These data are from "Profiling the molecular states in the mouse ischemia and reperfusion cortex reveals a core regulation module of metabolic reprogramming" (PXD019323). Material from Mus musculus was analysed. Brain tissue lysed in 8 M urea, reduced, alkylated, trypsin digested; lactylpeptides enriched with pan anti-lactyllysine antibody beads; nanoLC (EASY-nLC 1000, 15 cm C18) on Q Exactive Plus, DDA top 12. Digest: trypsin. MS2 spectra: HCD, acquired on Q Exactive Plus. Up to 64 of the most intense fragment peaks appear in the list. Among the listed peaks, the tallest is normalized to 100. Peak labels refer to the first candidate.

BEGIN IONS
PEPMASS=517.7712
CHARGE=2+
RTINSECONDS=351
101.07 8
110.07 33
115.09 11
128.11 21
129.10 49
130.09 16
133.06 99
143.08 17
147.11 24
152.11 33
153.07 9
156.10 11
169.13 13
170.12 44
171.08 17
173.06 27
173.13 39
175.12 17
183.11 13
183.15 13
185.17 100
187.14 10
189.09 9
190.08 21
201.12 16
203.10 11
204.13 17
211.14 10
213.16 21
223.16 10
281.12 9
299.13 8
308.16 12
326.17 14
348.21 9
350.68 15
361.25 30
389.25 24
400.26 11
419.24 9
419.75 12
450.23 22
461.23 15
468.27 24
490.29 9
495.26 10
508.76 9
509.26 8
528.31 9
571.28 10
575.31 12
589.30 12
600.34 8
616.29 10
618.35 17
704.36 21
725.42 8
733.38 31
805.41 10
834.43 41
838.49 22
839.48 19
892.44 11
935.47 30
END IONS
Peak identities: 147.11 -> y1, 361.25 -> y2, 490.29 -> y3, 618.35 -> y4, 733.38 -> y5, 834.43 -> y6, 935.47 -> y7, 201.12 -> b2, 129.10 -> y1-H2O, 130.09 -> y1-NH3, 600.34 -> y4-H2O, 183.11 -> b2-H2O, 173.13 -> a2, 508.76 -> prec-H2O++, 509.26 -> prec-NH3++, 101.07 -> imm(Q)
Suggested sequence: VTTDQEK[hydroxyisobutyryl]K
Match confidence: 90%
Molecular formula: C43H75N11O18 | Precursor mass error: -1.3 ppm | Intensity explained: 28% | Cleavages seen: 7 of 7 | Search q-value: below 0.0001 | Source protein: Microtubule-associated protein 2 (Map2, P20357) | Protein positions: 412-419 | Neutral mass: 1033.528 Da